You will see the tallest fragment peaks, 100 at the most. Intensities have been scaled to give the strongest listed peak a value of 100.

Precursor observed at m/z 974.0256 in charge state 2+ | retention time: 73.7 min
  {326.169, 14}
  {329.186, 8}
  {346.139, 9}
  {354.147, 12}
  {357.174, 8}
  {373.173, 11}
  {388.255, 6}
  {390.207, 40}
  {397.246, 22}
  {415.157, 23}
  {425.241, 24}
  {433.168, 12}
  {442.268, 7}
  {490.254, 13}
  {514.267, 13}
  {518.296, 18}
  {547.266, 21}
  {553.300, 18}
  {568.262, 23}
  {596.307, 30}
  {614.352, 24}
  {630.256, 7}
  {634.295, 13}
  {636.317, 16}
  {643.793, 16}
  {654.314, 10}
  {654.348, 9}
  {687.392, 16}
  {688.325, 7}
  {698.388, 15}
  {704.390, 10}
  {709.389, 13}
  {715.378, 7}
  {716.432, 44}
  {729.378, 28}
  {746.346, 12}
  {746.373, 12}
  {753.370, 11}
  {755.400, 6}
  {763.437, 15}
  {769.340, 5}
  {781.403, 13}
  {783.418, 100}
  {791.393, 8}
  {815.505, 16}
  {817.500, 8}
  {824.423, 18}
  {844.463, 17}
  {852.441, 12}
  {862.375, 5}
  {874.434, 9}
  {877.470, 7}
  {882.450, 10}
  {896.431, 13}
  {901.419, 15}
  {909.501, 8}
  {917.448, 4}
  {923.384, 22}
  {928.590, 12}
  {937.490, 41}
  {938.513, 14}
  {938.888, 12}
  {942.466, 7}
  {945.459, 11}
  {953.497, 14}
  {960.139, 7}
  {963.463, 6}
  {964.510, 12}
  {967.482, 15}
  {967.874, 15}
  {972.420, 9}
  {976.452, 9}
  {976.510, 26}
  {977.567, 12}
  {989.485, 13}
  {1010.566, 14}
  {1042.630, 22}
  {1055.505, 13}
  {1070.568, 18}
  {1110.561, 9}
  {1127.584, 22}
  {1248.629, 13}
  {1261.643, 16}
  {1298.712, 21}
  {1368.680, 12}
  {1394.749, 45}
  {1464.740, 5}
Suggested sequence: [+26.0157]-VLQNDIDLLNPPAELEK
Conf.: toss-up, 40%
Assigned peaks:
- y7, 783.418
- b8, 937.490
- b5, 596.307
- b7, 824.423
- y9, 1010.566
- b6, 709.389
- a8, 909.501

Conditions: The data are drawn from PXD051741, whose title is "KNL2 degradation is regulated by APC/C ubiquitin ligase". The sample is from Arabidopsis thaliana. Conditions of this sample: extract: IgG bead affinity purification, in-gel tryptic digest. enzyme=trypsin. Source instrument: maXis.